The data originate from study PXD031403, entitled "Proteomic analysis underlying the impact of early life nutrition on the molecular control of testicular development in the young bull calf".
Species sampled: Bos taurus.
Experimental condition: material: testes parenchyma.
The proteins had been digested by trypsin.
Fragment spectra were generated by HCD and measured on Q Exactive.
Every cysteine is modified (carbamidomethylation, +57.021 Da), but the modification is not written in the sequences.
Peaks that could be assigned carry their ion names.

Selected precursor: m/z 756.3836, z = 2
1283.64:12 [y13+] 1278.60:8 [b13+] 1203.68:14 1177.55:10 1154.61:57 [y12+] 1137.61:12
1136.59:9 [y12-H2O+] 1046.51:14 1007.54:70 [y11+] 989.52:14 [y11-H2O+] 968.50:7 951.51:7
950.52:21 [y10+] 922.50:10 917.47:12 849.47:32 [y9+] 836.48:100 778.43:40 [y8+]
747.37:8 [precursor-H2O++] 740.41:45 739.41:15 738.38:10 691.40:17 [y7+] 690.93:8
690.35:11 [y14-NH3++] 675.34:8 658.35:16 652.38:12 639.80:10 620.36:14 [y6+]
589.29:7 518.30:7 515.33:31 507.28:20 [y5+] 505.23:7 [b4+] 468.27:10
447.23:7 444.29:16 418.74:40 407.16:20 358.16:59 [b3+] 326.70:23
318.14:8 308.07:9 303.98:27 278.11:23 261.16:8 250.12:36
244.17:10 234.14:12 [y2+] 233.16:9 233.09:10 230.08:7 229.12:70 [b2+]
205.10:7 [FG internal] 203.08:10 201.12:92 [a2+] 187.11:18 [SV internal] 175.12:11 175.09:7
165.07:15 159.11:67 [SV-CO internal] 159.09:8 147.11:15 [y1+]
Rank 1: DLEFGTASALSSVSK
Assignment confidence: high
Elemental formula: C65H106N16O25
Theoretical neutral mass: 1510.7515 Da
Mass error: +0.8 ppm
Intensity explained: 50%
Bonds covered: 11 of 14
From protein: Protein SON (SON, F1MYN8)
Position in protein: 1610-1624
Organism: Bos taurus
Neutral mass: 1510.753 Da
Order not fixed by the main ion series: D1-L2, S11-V13